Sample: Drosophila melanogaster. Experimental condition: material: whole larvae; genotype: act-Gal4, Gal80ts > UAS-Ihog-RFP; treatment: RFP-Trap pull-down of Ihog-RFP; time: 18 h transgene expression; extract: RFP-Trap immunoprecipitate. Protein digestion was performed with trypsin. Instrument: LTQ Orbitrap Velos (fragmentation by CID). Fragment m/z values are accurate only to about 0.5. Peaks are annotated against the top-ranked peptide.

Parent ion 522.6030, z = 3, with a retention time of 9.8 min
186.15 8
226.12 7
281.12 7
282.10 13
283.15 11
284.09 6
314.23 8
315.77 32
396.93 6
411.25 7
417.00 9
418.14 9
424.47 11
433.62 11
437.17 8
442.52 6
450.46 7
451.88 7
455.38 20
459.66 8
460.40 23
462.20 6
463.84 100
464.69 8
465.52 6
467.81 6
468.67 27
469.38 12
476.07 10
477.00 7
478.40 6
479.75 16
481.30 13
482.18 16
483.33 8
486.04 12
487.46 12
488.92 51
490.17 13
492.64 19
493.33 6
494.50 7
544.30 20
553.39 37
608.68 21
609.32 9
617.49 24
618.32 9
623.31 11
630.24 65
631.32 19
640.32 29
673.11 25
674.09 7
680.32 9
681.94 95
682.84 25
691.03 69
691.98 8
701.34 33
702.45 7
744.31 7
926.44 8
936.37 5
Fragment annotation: 462.20 = y4, 630.24 = y6, 315.77 = y6^2, 701.34 = y7, 926.44 = y9, 463.84 = y9^2, 691.03 = y13^2, 186.15 = b2, 411.25 = b4, 640.32 = b6, 433.62 = b8^2, 936.37 = b9, 468.67 = b9^2, 617.49 = b12^2, 681.94 = y13-H2O^2, 623.31 = b6-NH3, 631.32 = y6+i, 702.45 = y7+i
Top candidate: GKPQTQPQAPAEGEK
Assignment confidence: 99%
Not ruled out: none
Calculated monoisotopic mass: 1564.7845 Da; Mass error: +1.7 ppm; Bond coverage: 7 of 14; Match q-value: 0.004